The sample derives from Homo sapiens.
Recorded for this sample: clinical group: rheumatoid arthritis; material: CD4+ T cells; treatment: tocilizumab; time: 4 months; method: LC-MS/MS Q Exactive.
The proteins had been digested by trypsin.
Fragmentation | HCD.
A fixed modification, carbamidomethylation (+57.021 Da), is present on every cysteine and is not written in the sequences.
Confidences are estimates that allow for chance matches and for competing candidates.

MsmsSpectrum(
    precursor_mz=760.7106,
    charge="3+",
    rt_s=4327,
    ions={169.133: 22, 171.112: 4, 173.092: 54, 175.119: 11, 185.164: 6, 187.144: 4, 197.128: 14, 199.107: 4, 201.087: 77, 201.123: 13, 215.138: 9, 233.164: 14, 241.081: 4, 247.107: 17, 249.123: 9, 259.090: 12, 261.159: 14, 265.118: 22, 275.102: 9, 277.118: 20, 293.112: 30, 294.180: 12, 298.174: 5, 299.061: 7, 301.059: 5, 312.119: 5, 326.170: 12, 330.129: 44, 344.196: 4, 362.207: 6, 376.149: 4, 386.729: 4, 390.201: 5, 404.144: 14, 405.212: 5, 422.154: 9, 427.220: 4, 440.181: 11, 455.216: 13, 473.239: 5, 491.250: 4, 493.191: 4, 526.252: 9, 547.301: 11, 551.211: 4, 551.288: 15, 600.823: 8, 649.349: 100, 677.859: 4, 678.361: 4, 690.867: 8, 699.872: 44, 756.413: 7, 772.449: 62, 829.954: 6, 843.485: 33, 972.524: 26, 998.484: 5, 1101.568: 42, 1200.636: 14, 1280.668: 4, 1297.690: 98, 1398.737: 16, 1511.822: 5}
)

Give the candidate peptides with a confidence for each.
AEEYEFLTPVEEAPKGMLAR
Estimated confidence: 0.99
Lower-ranked matches: none

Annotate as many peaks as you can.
{"int(PV-CO)": 169.133, "int(TP-CO)": 171.112, "a2": 173.092, "y1": 175.119, "int(LT-CO)": 187.144, "int(PV)": 197.128, "int(TP)": 199.107, "b2": 201.087, "int(LT)": 215.138, "int(FL-CO)": 233.164, "int(EE-H2O)": 241.081, "int(EF-CO)": 249.123, "int(EE)": 259.090, "int(FL)": 261.159, "int(EY-CO)": 265.118, "int(EY-H2O)": 275.102, "int(EF)": 277.118, "int(EY)": 293.112, "int(TPV)": 298.174, "b3-H2O": 312.119, "int(PVE)": 326.170, "b3": 330.129, "int(FLT-H2O)": 344.196, "int(FLT)": 362.207, "y7(2+)": 386.729, "int(EFL)": 390.201, "int(EEY-H2O)": 404.144, "int(EEY)": 422.154, "int(TPVE)": 427.220, "int(YEF)": 440.181, "int(PVEE)": 455.216, "int(EFLT)": 491.250, "b4": 493.191, "int(PVEEA)": 526.252, "y5": 547.301, "y10(2+)": 551.288, "y11(2+)": 600.823, "y12(2+)": 649.349, "y13-H2O(2+)": 690.867, "y13(2+)": 699.872, "y14(2+)": 756.413, "y7": 772.449, "y15(2+)": 829.954, "y8": 843.485, "y9": 972.524, "y10": 1101.568, "y11": 1200.636, "y12-NH3": 1280.668, "y12": 1297.690, "y13": 1398.737, "y14": 1511.822}

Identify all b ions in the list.
b2, b3 and b4.

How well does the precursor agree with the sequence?
m/z (calc) = 760.7121; error = -1.9 ppm.